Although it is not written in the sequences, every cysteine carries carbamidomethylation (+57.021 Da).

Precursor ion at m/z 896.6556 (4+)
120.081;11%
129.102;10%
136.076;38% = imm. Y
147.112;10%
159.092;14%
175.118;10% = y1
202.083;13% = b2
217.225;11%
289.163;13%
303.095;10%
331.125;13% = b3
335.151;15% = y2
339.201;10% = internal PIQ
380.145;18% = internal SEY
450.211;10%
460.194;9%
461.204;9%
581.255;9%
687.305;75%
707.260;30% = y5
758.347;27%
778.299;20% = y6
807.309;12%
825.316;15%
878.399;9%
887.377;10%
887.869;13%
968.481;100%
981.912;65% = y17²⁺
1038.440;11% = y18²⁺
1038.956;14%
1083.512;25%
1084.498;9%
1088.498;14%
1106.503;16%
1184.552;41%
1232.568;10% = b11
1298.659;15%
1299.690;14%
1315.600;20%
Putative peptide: NSEYVTEPIQAYIIPSGDAHQSEYIAPCDCR
Probability correct: 90%
Molecular formula: C154H231N41O54S2 | Monoisotopic mass: 3582.6031 Da | Mass error: -2.7 ppm | Share of listed intensity explained: 32% | Bonds covered: 9 of 30 | Protein's organism: Homo sapiens | Observed mass: 3582.593 Da

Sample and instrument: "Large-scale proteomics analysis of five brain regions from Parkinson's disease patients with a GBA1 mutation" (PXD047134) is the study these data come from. Sampled organism(s): Homo sapiens. Sample details: material: brain tissue; clinical group: idiopathic Parkinson's disease. The proteins had been digested by trypsin. Spectra were recorded on Q Exactive HF using HCD fragmentation.